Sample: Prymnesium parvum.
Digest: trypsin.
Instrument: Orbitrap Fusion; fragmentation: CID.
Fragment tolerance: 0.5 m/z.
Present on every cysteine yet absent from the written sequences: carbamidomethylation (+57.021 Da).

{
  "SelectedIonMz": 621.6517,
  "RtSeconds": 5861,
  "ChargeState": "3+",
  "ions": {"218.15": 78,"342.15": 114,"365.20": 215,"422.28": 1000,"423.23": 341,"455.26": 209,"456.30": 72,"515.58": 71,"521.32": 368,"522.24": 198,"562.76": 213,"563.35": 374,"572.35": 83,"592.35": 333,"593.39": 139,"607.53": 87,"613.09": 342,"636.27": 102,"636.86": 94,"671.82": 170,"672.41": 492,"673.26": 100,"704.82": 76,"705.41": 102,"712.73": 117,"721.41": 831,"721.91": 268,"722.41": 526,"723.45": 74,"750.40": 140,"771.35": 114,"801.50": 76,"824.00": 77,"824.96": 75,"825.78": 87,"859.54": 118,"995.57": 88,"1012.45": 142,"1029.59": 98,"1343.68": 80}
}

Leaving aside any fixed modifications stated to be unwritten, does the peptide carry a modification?
Yes, the peptide carries oxidation on M16.

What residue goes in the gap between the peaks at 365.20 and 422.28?
Gap of 57.08 observed, consistent with residue mass 57.02 for glycine (G).

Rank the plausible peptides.
- VNQIGSITESIEAVGM[Oxidation]AK | very high, 99%

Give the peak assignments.
y2+ 218.15 | b3+ 342.15 | y3+ 365.20 | y4+ 422.28 | y4+ isotope 423.23 | b4+ 455.26 | b4+ isotope 456.30 | b10++ 515.58 | y5+ 521.32 | b11-H2O++ 562.76 | y6+ 592.35 | y6+ isotope 593.39 | b12++ 636.27 | b13++ 671.82 | y14++ 704.82 | y7+ 721.41 | y16++ 825.78 | b10+ 1029.59

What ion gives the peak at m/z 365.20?
That's y3+ at m/z 365.20, in other words the last 3 residues (MAK), charge 1+.